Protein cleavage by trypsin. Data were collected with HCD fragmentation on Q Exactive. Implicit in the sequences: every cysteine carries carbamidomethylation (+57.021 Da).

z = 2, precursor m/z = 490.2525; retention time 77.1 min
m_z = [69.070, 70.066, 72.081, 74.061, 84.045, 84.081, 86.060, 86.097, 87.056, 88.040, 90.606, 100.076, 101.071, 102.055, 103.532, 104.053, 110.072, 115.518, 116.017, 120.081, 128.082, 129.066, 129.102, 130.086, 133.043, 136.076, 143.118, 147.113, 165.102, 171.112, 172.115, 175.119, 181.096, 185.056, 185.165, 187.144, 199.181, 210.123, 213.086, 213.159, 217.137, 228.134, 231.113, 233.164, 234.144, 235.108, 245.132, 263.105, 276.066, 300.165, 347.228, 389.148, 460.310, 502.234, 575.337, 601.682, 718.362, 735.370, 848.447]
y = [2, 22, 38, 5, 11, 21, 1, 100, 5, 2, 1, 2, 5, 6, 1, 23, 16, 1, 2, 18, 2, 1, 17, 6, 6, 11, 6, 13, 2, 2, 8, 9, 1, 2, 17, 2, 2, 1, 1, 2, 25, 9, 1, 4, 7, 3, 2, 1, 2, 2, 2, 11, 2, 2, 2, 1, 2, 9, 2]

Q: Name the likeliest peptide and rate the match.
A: MLCDLISK
Confidence: almost certain
Other possibilities: none

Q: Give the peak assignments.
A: 147.113 y1, 234.144 y2, 347.228 y3, 460.310 y4, 575.337 y5, 735.370 y6, 848.447 y7, 245.132 b2, 129.102 y1-H2O, 130.086 y1-NH3, 217.137 a2, 389.148 internal LCD, 502.234 internal LCDL, 84.081 immonium K-NH3, 86.097 immonium L/I, 88.040 immonium D, 104.053 immonium M, 133.043 immonium C(cam)

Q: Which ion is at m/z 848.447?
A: The peak at m/z 848.447 is y7: the last 7 residues (LCDLISK), charge 1+.

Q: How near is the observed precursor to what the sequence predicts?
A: We calculate m/z 490.2512, so the error is +2.7 ppm.

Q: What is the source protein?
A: Macrophage migration inhibitory factor (B5FYD3), residues 79 to 86 (not unique: other genes encoding it, 3).